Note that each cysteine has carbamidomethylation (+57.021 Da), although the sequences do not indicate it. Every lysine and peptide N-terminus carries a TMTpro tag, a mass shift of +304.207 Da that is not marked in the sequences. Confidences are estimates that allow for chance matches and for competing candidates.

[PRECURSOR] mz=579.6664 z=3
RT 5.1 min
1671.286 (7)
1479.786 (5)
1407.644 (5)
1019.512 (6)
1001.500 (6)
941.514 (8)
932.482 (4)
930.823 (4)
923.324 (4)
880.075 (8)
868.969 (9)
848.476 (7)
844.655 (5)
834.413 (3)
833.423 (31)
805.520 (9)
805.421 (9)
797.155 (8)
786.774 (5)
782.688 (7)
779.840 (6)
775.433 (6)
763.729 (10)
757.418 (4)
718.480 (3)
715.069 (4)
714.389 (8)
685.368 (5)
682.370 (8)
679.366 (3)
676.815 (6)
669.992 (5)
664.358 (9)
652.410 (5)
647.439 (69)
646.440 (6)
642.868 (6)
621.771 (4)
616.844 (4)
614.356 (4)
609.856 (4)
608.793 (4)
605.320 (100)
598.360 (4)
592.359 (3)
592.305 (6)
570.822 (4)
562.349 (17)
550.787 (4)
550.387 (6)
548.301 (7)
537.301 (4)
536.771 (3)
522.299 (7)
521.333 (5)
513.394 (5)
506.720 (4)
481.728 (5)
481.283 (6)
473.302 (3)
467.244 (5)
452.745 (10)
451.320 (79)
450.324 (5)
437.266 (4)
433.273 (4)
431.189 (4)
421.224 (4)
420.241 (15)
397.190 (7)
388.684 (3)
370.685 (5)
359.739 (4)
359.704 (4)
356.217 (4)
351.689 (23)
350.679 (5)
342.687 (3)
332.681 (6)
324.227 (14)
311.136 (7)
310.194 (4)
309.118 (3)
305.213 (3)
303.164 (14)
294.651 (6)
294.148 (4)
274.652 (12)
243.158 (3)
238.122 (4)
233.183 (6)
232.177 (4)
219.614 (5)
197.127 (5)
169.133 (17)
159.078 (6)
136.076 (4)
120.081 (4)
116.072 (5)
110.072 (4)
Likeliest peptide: DQGPMVSAPVK
ID confidence: 99%
Modified residues: only the fixed ones
Monoisotopic mass: 1735.9788 Da
Intensity explained: 46%
From protein: Microtubule-associated protein 6 (MAP6, Q96JE9)
Organism: Homo sapiens
Measured neutral mass: 1735.977 Da
Residues the ladder does not order: P4-M5
Fragment assignments: SA internal (159.078), PV-CO internal (169.133), PV internal (197.127), cleaved tag (305.213), y3²⁺ (324.227), y4²⁺ (359.739), b1 (420.241), y1 (451.320), b2 (548.301), y2 (550.387), b3 (605.320), y3 (647.439), y4 (718.480), a5 (805.421), y5 (805.520), b5 (833.423), b6 (932.482), b7-H2O (1001.500), b7 (1019.512)

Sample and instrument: Organism(s): Homo sapiens. Experimental condition: run type: fraction series; material: spinal cord tissue; extract: high-pH reversed-phase peptide fraction; fraction: 86. Protease used: trypsin. Which instrument and fragmentation? Orbitrap Astral and HCD.